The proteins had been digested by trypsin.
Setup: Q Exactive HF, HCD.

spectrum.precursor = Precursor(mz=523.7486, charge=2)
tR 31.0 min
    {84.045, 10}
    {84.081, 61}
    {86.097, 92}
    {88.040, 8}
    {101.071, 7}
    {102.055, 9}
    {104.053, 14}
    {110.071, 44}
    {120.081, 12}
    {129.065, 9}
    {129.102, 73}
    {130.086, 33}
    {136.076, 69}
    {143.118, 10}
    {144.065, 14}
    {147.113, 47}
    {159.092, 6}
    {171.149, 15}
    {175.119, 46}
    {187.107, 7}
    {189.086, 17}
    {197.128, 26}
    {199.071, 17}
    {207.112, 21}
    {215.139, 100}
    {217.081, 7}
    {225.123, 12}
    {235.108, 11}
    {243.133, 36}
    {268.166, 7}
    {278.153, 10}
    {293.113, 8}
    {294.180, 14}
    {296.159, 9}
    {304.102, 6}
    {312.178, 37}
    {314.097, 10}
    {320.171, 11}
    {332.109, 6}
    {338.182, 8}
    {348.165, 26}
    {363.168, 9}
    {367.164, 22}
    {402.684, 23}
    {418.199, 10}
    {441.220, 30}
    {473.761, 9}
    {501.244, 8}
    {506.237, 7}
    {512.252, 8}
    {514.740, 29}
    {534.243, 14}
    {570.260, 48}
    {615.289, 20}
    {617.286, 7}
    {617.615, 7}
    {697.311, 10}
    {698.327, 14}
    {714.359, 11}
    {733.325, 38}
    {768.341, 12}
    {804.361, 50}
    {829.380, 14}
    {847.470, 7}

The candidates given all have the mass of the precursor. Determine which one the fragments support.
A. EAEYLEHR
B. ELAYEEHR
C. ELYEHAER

ELAYEEHR, listed as B.

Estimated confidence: 0.99
Labelled peaks: 84.045 [imm E-H2O], 86.097 [imm L/I], 102.055 [a1+], 110.071 [imm H], 136.076 [imm Y], 175.119 [y1+], 207.112 [int AY-CO], 215.139 [a2+], 225.123 [b2-H2O+], 235.108 [int AY], 243.133 [b2+], 293.113 [int YE], 296.159 [b3-H2O+], 312.178 [y2+], 367.164 [y5++], 402.684 [y6++], 441.220 [y3+], 514.740 [parent-H2O++], 570.260 [y4+], 733.325 [y5+], 804.361 [y6+]